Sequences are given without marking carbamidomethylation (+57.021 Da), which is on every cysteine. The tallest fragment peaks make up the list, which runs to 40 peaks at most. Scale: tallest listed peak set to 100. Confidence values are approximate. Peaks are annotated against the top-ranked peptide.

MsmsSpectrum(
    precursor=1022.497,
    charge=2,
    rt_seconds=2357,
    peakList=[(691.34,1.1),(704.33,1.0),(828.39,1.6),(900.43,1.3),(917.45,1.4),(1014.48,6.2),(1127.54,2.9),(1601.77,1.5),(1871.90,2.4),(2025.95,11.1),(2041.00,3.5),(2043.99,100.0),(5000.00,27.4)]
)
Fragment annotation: y6 691.34 | b7 704.33 | y7 828.39 | b9-NH3 900.43 | b9 917.45 | y10 1127.54 | y14 1601.77 | y17 1871.90 | precursor 2043.99
Proposed sequence: TANGVNFNVIGEHNTETAR, 90%
PTMs: none; Formula: C85H134N28O31; Share of listed intensity explained: 70%; Bond coverage: 6 of 18; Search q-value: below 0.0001; Order not shown by the fragments: T1-A2, N3-V5, N6-F7, N8-V9, I10-E12, N14-R19

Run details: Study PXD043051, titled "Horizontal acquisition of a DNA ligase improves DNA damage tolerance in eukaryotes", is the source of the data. Organism of origin: Adineta vaga. Sample conditions: material: whole animal soluble protein extract. Cleavage enzyme: trypsin. Measured on timsTOF Pro.